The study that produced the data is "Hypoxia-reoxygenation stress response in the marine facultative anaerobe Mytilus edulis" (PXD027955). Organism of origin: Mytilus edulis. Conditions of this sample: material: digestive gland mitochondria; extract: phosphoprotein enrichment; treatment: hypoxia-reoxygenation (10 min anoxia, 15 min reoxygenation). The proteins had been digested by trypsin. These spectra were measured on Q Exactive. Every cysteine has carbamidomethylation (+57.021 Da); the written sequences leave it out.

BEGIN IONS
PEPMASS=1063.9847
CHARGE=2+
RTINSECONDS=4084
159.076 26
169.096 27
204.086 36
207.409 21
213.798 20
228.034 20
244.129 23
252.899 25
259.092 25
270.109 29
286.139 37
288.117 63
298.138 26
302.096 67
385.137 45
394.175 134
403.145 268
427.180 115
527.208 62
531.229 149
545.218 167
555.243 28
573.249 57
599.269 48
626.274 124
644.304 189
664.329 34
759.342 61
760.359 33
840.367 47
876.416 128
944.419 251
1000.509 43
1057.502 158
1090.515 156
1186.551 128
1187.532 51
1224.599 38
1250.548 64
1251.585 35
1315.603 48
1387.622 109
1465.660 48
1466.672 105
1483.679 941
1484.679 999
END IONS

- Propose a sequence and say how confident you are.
  AATGEDVPAEELGGADLHCSK
Estimated probability: 99%

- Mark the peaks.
  - y3+, 394.175
- y4+, 531.229
- y6+, 759.342
- y9+, 944.419
- y10+, 1057.502
- y11+, 1186.551
- y12+, 1315.603
- b3+, 244.129
- b6+, 545.218
- y14-NH3+, 1466.672
- b6-H2O+, 527.208
- b7-H2O+, 626.274
- b16-H2O+, 1465.660
- internal TG, 159.076
- internal PA, 169.096
- internal EE, 259.092
- internal TGE-H2O, 270.109
- internal TGE, 288.117
- internal PAE, 298.138
- internal GED, 302.096
- internal TGED, 403.145
- internal PAEE, 427.180